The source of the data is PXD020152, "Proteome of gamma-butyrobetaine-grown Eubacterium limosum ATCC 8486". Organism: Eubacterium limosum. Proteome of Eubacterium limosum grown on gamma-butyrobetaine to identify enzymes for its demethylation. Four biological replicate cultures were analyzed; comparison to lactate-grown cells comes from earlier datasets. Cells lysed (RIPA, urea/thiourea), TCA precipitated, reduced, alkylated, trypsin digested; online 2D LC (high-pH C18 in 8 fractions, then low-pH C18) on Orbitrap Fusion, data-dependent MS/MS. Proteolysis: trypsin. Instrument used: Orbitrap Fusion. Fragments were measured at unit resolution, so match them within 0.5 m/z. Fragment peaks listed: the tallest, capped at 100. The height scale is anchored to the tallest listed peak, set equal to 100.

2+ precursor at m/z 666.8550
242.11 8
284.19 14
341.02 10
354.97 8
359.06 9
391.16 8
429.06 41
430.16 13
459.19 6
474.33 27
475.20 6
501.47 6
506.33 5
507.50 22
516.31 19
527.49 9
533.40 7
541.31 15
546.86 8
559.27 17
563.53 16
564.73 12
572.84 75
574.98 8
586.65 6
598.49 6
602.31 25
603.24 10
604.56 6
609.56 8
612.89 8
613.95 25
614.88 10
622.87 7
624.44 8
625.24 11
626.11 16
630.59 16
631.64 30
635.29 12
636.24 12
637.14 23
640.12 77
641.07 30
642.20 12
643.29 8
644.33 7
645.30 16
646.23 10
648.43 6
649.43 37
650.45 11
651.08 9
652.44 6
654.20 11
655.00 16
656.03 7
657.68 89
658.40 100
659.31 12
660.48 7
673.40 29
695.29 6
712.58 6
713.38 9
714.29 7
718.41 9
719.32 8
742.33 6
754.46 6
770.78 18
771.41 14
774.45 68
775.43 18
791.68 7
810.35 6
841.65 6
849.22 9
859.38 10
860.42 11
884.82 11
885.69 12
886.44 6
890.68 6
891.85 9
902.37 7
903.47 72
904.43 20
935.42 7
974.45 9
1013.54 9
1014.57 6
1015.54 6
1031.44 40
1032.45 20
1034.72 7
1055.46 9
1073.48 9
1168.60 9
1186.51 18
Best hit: TSIQETAQDVLK
Estimated confidence: 0.99
Modified residues: none
Formula: C56H97N15O22
Species: Eubacterium limosum
Order taken from the database: T1-S2
Peak identities:
b3-H2O 284.19
y4 474.33
y4 isotope 475.20
y9 2+ 516.31
b5-H2O 541.31
b5 559.27
y10 2+ 572.84
y5 602.31
y5 isotope 603.24
p-H2O 2+ 657.68
y6 673.40
b7-H2O 713.38
y7 774.45
y7 isotope 775.43
b8 859.38
y8-NH3 886.44
y8 903.47
y8 isotope 904.43
b9 974.45
y9-H2O 1013.54
y9 1031.44
y9 isotope 1032.45
b10-H2O 1055.46
b10 1073.48
b11-H2O 1168.60
b11 1186.51